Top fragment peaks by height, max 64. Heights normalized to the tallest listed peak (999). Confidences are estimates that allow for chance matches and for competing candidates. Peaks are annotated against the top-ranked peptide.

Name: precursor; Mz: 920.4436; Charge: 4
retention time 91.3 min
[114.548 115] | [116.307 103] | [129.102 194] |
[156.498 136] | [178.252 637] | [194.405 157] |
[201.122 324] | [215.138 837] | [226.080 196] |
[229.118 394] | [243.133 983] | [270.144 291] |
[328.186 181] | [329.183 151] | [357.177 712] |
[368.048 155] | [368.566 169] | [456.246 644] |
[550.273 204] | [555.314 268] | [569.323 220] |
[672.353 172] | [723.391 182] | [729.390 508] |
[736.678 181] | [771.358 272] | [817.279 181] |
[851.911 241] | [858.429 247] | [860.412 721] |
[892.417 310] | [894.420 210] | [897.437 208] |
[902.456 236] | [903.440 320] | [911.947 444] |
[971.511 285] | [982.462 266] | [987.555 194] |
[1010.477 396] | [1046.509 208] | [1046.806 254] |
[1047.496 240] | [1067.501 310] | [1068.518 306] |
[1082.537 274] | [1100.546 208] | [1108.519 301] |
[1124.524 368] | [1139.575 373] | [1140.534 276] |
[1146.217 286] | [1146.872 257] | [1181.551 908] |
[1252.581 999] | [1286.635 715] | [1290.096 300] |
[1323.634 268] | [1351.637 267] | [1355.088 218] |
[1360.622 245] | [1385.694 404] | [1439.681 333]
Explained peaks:
y1-H2O+	129.102
a2+	215.138
b2+	243.133
y7+	729.390
y15++	851.911
y8+	858.429
b22+++	860.412
b16-NH3++	911.947
y9+	971.511
b18++	1046.509
y27+++	1046.806
y10-H2O+	1082.537
y10+	1100.546
y29+++	1108.519
y30+++	1146.217
b22++	1290.096
y12+	1360.622
Suggested sequence: LELGQGQYHSIEHYALHDNIMEEIEGPKDANK
Estimated probability: 90%
Chemical formula: C160H244N44O54S; Theoretical neutral mass: 3677.7420 Da; Error: +0.9 ppm; Cleavages seen: 10 of 31; Observed mass: 3677.745 Da; Order taken from the database: L1-E2, G4-Q5, G6-H17, N19-I20, M21-E22, G26-K32
Probably mixed in: SISISVAGGGGGFGAAGGFGGR [z=2] - b2+ 201.122, y6+ 550.273, y12+ 1010.477, y13+ 1067.501, y14+ 1124.524, y16+ 1252.581, y17+ 1351.637

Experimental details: Sample details: organism: Saccharomyces cerevisiae. Proteins were proteolysed with trypsin. The experiment used HCD for fragmentation.